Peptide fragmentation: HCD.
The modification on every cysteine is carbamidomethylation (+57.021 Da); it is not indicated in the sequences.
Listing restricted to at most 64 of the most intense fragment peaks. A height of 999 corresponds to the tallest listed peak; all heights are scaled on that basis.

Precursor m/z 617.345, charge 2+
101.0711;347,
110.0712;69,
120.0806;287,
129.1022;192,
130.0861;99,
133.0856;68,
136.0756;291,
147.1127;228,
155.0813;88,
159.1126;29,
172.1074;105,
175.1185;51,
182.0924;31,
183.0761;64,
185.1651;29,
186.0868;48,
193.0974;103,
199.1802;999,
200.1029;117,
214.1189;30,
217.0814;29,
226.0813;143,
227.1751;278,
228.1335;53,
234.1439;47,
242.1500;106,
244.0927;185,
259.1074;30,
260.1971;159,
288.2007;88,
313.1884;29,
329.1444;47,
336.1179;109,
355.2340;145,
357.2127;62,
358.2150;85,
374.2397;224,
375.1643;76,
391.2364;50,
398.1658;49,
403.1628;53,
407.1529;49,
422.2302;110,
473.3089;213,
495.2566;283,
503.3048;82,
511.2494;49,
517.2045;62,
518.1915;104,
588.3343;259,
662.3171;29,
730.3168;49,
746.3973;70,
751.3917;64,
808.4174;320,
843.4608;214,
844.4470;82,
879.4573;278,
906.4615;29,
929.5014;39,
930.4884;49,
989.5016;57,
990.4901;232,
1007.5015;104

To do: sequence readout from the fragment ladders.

The neutral mass is 1232.675 Da for the 2+ precursor at m/z 617.345.

From a start of water plus a proton (19.018), the y ions read from the C-terminal end:
y1 147.1127: +128.0949 = K
y2 260.1971: +113.0844 = L/I
y3 374.2397: +114.0426 = N
y4 473.3089: +99.0692 = V
y5 588.3343: +115.0254 = D
y6 751.3917: +163.0574 = Y
y7 808.4174: +57.0257 = G
y8 879.4573: +71.0399 = A
Interval from the last y ion to the full peptide (MH+): 354.23 = an unresolved gap

For the b series, read from the N-terminus and start from a proton (1.007):
b2 227.1751: +226.1678 = possibly L/I + L/I
b3 355.2340: +128.0589 = Q

From these steps alone: <gap 226.1678>QAGYDVNLK. I and L are not distinguished.

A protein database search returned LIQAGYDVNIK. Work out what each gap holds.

- LI: calculated 226.168, observed 226.1678
The peptide's calculated mass is 1232.676 Da.

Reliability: confident, 99%
Peak labels: 147.1127 is y1, 260.1971 is y2, 374.2397 is y3, 473.3089 is y4, 588.3343 is y5, 751.3917 is y6, 808.4174 is y7, 879.4573 is y8, 227.1751 is b2, 355.2340 is b3, 129.1022 is y1-18, 130.0861 is y1-17, 357.2127 is y3-17, 989.5016 is y9-18, 990.4901 is y9-17, 495.2566 is y9-18(2+), 199.1802 is a2, 172.1074 is int(QA-28), 200.1029 is int(QA), 214.1189 is int(VN), 228.1335 is int(NI), 242.1500 is int(IQ), 313.1884 is int(IQA), 329.1444 is int(DVN), 336.1179 is int(GYD), 407.1529 is int(AGYD), 101.0711 is Q immonium, 136.0756 is Y immonium